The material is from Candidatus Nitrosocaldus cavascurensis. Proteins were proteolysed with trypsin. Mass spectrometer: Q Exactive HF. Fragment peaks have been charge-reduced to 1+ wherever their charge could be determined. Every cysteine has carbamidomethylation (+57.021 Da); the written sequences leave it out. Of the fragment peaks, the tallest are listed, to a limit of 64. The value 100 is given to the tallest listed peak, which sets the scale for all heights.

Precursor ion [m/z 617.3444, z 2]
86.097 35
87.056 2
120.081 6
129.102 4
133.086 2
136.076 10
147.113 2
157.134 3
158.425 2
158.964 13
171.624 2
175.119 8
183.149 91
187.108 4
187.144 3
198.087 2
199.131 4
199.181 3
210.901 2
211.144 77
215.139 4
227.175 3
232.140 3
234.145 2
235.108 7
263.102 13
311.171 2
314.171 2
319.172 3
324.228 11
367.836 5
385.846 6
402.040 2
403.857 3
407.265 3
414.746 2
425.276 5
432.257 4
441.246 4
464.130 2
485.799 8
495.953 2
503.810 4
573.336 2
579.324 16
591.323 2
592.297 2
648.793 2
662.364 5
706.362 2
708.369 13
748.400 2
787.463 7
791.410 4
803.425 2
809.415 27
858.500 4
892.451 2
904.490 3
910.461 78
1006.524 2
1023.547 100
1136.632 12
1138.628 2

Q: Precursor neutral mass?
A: By the relation M = (m/z − 1.00728) × 2, M is 1232.674 Da.

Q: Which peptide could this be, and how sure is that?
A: PIITTEFLSGR (99%)

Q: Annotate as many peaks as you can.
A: {"imm. L/I": 86.097, "imm. F": 120.081, "y1": 175.119, "a2": 183.149, "int IT-CO": 187.144, "int II-CO": 199.181, "b2": 211.144, "int IT": 215.139, "int II": 227.175, "y2": 232.140, "y3": 319.172, "b3": 324.228, "b4-H2O": 407.265, "b4": 425.276, "y4": 432.257, "y5": 579.324, "y6": 708.369, "y7-H2O": 791.410, "y7": 809.415, "y8-H2O": 892.451, "y8": 910.461, "y9-NH3": 1006.524, "y9": 1023.547, "y10": 1136.632}

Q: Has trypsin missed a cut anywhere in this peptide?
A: It has none.

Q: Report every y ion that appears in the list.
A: y1, y2, y3, y4, y5, y6, y7, y8, y9 and y10.

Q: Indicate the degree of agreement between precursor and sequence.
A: m/z (calc) = 617.3455; error = -1.8 ppm.

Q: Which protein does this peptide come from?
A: DUF350 domain-containing protein (NCAV_1138, A0A2K5ARN4), residues 72 to 82.